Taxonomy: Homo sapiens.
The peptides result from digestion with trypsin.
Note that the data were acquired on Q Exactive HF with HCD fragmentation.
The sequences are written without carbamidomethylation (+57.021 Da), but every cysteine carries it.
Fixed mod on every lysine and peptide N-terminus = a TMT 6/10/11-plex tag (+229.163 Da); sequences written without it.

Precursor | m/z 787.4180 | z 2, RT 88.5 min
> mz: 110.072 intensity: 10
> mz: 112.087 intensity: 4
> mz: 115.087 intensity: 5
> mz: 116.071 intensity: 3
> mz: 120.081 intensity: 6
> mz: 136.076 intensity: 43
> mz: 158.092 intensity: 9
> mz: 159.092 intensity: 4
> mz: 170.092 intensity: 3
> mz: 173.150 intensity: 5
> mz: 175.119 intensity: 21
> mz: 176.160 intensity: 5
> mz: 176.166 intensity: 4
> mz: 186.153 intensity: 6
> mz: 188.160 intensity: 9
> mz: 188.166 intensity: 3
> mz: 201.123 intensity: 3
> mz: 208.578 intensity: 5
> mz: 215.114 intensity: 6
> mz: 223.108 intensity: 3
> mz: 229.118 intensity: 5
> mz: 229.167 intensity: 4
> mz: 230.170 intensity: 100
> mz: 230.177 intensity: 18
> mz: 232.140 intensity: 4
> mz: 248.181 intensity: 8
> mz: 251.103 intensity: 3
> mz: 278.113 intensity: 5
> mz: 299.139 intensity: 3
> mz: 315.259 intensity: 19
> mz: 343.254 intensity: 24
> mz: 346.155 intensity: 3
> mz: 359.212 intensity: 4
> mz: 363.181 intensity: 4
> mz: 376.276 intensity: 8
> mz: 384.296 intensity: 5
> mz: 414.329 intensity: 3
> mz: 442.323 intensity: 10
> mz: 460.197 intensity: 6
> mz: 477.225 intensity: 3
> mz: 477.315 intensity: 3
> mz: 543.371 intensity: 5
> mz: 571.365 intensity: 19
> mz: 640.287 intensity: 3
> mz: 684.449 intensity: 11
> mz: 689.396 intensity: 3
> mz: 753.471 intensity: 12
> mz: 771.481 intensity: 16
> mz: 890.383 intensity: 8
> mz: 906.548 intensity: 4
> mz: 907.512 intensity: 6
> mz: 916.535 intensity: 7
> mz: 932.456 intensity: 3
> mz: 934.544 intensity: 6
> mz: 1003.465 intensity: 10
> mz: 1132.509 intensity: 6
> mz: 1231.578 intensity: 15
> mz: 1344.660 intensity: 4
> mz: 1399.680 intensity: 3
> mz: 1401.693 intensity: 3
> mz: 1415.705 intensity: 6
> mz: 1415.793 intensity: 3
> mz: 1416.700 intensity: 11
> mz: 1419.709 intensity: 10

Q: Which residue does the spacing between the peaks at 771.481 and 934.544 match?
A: Gap 163.063: tyrosine (Y), residue mass 163.063.

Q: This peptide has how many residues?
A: Residues: 11.

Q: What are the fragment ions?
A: 175.119 is y1 +R | 232.140 is y2 +G | 363.181 is y3 +M | 477.225 is y4 +N | 640.287 is y5 +Y | 890.383 is y7 +SY | 1003.465 is y8 +I | 1132.509 is y9 +E | 1231.578 is y10 +V | 343.254 is b1 +I | 442.323 is b2 +V | 571.365 is b3 +E | 684.449 is b4 +I | 771.481 is b5 +S | 934.544 is b6 +Y | 158.092 is y1-NH3 | 215.114 is y2-NH3 | 346.155 is y3-NH3 | 460.197 is y4-NH3 | 753.471 is b5-H2O | 916.535 is b6-H2O | 315.259 is a1 | 414.329 is a2 | 543.371 is a3 | 906.548 is a6 | 201.123 is int(IS) | 223.108 is int(SY-CO) | 229.118 is int(VE) | 251.103 is int(SY) | 278.113 is int(YN) | 112.087 is Imm-R-NH3 | 136.076 is Imm-Y | 230.170 is cleaved tag

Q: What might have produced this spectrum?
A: IVEISYYNMGR, secure

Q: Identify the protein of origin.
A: Brefeldin A-inhibited guanine nucleotide-exchange protein 1 (ARFGEF1, Q9Y6D6), residues 1169 to 1179.